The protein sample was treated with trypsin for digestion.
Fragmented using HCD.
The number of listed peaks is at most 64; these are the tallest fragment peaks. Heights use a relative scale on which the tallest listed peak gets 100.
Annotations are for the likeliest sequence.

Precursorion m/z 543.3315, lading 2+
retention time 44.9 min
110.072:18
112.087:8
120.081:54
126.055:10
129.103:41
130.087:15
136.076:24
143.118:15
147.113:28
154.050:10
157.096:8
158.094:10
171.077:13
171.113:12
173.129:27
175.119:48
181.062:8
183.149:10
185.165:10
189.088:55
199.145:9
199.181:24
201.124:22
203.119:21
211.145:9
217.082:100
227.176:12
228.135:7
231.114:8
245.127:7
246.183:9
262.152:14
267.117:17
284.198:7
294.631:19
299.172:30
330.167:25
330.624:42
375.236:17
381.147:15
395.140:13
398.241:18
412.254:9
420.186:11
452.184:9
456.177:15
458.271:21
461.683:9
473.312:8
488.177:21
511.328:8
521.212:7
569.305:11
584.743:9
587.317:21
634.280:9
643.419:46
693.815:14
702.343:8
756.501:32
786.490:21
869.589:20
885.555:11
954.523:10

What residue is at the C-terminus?
Lysine (K)

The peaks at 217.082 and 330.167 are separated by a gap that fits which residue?
A residue mass of 113.084, that of leucine or isoleucine (L/I), matches the observed gap of 113.085.

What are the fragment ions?
147.113 is y1, 246.183 is y2, 473.312 is y4, 643.419 is y6, 756.501 is y7, 869.589 is y8, 217.082 is b2, 330.167 is b3, 129.103 is y1-H2O, 130.087 is y1-NH3, 189.088 is a2, 284.198 is LLG internal, 299.172 is GIQ internal, 398.241 is GIQV internal

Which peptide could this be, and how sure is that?
SELLGIQVVK, 99%

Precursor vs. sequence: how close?
The m/z should be 543.3319 in theory, so the error is -0.7 ppm.